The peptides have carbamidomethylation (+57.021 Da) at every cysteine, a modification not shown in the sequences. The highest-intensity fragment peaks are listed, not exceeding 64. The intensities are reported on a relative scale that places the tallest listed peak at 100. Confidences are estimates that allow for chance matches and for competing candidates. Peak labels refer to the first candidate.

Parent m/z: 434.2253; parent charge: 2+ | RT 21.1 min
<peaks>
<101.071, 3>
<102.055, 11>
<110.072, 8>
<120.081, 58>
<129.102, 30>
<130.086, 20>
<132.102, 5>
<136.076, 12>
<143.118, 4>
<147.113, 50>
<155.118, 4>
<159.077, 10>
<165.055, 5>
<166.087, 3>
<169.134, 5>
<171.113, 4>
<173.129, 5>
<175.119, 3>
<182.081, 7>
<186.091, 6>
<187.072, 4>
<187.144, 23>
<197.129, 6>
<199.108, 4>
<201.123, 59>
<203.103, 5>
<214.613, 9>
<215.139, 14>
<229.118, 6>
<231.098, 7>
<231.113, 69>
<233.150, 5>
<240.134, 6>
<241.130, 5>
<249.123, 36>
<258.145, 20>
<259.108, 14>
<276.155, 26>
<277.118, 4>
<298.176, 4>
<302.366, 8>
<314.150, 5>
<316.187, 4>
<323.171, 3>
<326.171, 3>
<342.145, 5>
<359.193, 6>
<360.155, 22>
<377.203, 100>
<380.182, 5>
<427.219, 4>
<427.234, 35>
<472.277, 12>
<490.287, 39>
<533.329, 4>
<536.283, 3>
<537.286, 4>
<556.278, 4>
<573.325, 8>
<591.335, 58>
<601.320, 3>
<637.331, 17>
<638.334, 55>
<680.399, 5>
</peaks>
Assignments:
- y1, 147.11
- y2, 276.16
- y3, 377.20
- y4, 490.29
- y5, 591.34
- b2, 277.12
- y1-H2O, 129.10
- y1-NH3, 130.09
- y2-H2O, 258.15
- y3-H2O, 359.19
- y4-H2O, 472.28
- y5-H2O, 573.33
- b2-H2O, 259.11
- b3-H2O, 360.16
- a1, 102.06
- a2, 249.12
- internal TL-CO, 187.14
- internal TL-H2O, 197.13
- internal TE-CO, 203.10
- internal TL, 215.14
- internal TE, 231.10
- internal TLT-H2O, 298.18
- internal TLT, 316.19
- imm F, 120.08
Suggested sequence: EFTLTEK
Assignment confidence: 99%
Modified residues: none; Elemental formula: C39H62N8O14; Error: -2.9 ppm; Bond coverage: 5 of 6; Residues whose order the peaks leave open: E1-F2

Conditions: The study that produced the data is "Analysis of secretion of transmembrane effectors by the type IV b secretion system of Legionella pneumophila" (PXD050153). The sample was taken from Legionella pneumophila. For digestion, trypsin was used. Tandem mass spectra were obtained on Q Exactive by means of HCD fragmentation.